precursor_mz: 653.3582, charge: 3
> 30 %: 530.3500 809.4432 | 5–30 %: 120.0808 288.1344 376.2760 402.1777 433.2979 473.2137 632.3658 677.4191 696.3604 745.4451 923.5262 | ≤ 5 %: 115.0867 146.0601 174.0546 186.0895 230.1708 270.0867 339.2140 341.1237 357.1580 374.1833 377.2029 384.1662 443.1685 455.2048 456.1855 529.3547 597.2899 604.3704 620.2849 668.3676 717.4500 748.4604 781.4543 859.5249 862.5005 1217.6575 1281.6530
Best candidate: [+229.1629]-HGSANINDRSMLGK[+229.1629]
How sure: 90%
Runners-up: none
Molecular formula: C76[13C]8H142N24[15N]2O25S; Monoisotopic mass: 1957.0569 Da; Mass error: -2.1 ppm; Backbone bonds with an ion: 5 of 13; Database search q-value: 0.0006; Organism: Mus musculus; Measured neutral mass: 1957.053 Da; Order not shown by the fragments: H1-N5, N7-S10, M11-L12
Fragment ions:
230.1708: whole tag
339.2140: y(4)++
376.2760: y(1)
433.2979: y(2)
529.3547: y(3)-NH3
668.3676: a(5)
677.4191: y(4)
696.3604: b(5)
781.4543: a(6)
809.4432: b(6)
1281.6530: b(10)

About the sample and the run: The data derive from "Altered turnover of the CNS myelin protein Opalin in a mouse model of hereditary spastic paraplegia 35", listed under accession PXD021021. The material is from Mus musculus. Experimental condition: material: brain myelin; mixed conditions: wild type and FA2H knockout at 6, 13 and 17 months. Proteins were proteolysed with trypsin. The data come from LTQ Orbitrap Velos. Charge deconvolution was applied to those fragments whose charge was readable.